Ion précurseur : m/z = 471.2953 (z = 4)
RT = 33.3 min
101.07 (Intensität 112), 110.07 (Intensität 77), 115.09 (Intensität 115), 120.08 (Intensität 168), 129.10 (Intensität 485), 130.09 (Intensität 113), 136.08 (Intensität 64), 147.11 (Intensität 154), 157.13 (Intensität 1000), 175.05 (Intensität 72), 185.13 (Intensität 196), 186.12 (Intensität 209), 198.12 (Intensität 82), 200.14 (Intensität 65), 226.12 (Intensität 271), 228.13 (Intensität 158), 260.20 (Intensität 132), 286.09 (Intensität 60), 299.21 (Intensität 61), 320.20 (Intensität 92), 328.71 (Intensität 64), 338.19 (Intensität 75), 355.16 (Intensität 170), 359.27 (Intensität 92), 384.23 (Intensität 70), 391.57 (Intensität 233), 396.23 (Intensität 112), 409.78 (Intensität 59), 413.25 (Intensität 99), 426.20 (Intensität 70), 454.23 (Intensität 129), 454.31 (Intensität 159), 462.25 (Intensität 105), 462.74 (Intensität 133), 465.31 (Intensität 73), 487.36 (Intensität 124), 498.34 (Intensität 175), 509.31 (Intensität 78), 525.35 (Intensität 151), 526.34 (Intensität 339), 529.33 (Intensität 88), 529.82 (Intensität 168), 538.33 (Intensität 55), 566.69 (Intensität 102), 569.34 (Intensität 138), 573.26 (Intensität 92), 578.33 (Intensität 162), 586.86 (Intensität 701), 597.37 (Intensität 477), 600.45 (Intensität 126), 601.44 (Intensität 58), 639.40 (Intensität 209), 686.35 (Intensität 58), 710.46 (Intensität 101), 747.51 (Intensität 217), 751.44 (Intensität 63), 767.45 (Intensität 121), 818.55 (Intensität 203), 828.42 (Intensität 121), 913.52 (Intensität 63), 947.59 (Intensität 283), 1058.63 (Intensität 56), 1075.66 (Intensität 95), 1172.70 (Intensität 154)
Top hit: AIGKINIPQEAFIKVLK (firm, 99%)
PTMs: none
Precursor mass error: +3.7 ppm
Intensity explained: 70%
Bonds covered: 12 of 16
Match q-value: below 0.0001
Protein match: Elongation factor 4 (lepA, B2UQX7)
Stretches of unproven order: A1-I2, G3-N6
Identified fragments: y1 +K at 147.11 | y2 +L at 260.20 | y3 +V at 359.27 | y4 +K at 487.36 | y5 +I at 600.45 | y6 +F at 747.51 | y7 +A at 818.55 | y7(2+) at 409.78 | y8 +E at 947.59 | y9 +Q at 1075.66 | y9(2+) at 538.33 | y10 +P at 1172.70 | y10(2+) at 586.86 | y10(3+) at 391.57 | y15(3+) at 566.69 | b2 +AI at 185.13 | b6 at 597.37 | b7 +I at 710.46 | y1-18 at 129.10 | y1-17 at 130.09 | y9-17 at 1058.63 | y9-18(2+) at 529.33 | y9-17(2+) at 529.82 | a2 at 157.13 | internal GK at 186.12 | internal PQ-28 at 198.12 | internal IN-28 at 200.14 | internal PQ at 226.12 | internal IN at 228.13 | internal IGK at 299.21 | internal PQE at 355.16 | internal GKIN at 413.25 | internal PQEA at 426.20 | internal PQEAF at 573.26 | internal PQEAFI at 686.35 | imm(Q) at 101.07 | imm(F) at 120.08

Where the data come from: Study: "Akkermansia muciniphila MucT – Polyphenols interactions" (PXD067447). The sample was obtained from Akkermansia muciniphila ATCC BAA-835. The sample: strain: MucT (ATCC BAA-835); material: cells; medium: basal medium; treatment: vehicle control; time: 21 h. Enzymatic digestion was performed using trypsin. These are HCD spectra acquired on Orbitrap Exploris 480.